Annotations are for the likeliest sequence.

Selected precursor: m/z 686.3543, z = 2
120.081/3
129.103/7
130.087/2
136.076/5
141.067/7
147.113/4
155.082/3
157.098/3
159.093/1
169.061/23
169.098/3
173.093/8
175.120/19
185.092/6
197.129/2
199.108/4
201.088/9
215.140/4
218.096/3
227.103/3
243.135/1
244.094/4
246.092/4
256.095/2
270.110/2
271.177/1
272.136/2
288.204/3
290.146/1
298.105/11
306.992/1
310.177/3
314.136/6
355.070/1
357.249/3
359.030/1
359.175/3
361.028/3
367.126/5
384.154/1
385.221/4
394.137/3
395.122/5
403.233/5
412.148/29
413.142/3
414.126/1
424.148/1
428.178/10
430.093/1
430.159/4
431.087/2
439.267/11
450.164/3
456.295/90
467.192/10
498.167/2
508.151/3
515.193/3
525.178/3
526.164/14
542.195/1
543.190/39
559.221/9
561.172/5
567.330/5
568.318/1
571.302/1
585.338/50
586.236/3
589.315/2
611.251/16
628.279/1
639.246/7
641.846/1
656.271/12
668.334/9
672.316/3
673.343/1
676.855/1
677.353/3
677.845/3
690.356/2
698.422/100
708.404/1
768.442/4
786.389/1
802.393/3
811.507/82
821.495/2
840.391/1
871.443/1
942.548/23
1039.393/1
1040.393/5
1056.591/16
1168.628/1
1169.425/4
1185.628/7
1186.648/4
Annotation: 175.120 y1 +R; 288.204 y2 +L; 456.295 y4 +PA; 585.338 y5 +E; 698.422 y6 +L; 811.507 y7 +L; 942.548 y8 +M; 1056.591 y9 +N; 1185.628 y10 +E; 430.159 b4; 271.177 y2-NH3; 439.267 y4-NH3; 567.330 y5-H2O; 169.061 b2-H2O; 298.105 b3-H2O; 412.148 b4-H2O; 543.190 b5-H2O; 656.271 b6-H2O; 677.353 precursor-H2O++; 677.845 precursor-NH3++; 169.098 internal-PA; 199.108 internal-EP-CO; 215.140 internal-LE-CO; 218.096 internal-NM-CO; 227.103 internal-EP; 243.135 internal-LE; 244.094 internal-EN; 246.092 internal-NM; 359.175 internal-NML
Top hit: [Acetyl]-SGENMLLEPALR
Reliability: 0.99
Close rivals: none found
Modified residues: acetylation on the N-terminus
Formula: C58H98N16O20S
Error: +5.6 ppm
Species: Homo sapiens

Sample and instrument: This one is from Homo sapiens. The digesting enzyme was trypsin. Fragmentation method: HCD.